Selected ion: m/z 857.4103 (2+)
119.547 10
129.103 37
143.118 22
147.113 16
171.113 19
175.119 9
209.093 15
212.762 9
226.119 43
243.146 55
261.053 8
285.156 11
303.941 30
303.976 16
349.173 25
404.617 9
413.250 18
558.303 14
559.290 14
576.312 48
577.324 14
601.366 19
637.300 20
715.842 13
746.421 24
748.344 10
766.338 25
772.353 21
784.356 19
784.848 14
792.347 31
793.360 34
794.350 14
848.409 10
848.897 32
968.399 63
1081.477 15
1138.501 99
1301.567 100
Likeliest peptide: AVNKYGISDEC[Carbamidomethyl]KSDK
Assignment confidence: almost certain, 99%
Other contenders: nothing close
Explained intensity: 70%; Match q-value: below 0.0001; Protein match: Titin (Ttn, A2ASS6); Location: 17364-17378; Precursor neutral mass: 1712.806 Da
Matched peaks: 129.103 y1-H2O | 143.118 a2 | 147.113 y1 | 171.113 b2 | 243.146 internal-NK | 285.156 b3 | 349.173 y3 | 413.250 b4 | 558.303 b5-H2O | 559.290 b5-NH3 | 576.312 b5 | 637.300 y5 | 746.421 b7 | 766.338 y6 | 772.353 y13^2 | 784.356 b14^2 | 848.409 parent-H2O^2 | 848.897 parent-NH3^2 | 968.399 y8 | 1081.477 y9 | 1138.501 y10 | 1301.567 y11

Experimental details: The sample was prepared from Mus musculus. The peptides result from digestion with trypsin. The peptide ions were fragmented by HCD; the mass spectrometer was Q Exactive HF.